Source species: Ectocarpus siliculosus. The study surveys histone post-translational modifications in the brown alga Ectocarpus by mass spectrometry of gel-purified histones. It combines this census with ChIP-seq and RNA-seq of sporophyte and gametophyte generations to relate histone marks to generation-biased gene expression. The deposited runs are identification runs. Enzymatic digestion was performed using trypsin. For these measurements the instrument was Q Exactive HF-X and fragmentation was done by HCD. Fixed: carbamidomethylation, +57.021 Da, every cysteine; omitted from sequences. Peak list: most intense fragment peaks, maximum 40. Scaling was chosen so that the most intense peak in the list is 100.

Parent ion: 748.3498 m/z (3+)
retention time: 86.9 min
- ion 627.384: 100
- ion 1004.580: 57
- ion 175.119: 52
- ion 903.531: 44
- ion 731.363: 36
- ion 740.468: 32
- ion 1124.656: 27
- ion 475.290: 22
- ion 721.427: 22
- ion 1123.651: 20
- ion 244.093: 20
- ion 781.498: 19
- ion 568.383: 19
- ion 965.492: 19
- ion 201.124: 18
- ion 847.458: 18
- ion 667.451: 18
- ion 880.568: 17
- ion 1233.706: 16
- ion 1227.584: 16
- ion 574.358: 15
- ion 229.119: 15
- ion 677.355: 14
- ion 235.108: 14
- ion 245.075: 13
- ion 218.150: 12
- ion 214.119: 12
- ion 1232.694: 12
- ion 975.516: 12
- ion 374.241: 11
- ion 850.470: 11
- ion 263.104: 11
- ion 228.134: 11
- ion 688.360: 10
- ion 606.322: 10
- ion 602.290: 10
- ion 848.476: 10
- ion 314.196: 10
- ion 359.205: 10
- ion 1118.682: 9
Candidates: {"IDTDQSDQIDFDEFVTGVAK": "probable, 90%"}
Precursor error: -0.1 ppm | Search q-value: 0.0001 | Protein match: Sodium calcium exchanger (NCX, D8LRU1)
Fragment ions:
a(2): 201.124
y(2): 218.150
b(2): 229.119
y(4): 374.241
y(5): 475.290
y(6): 574.358
y(7): 721.427
y(8): 850.470
y(9): 965.492
y(11): 1227.584
Another precursor seems to contribute: KLINVVNVQDITYLPLIER (3+), giving y(1) 175.119, b(5) 568.383, y(5) 627.384, b(6) 667.451, y(6) 740.468, b(7) 781.498, b(8) 880.568, y(7) 903.531, y(8) 1004.580, b(10) 1123.651, y(10) 1232.694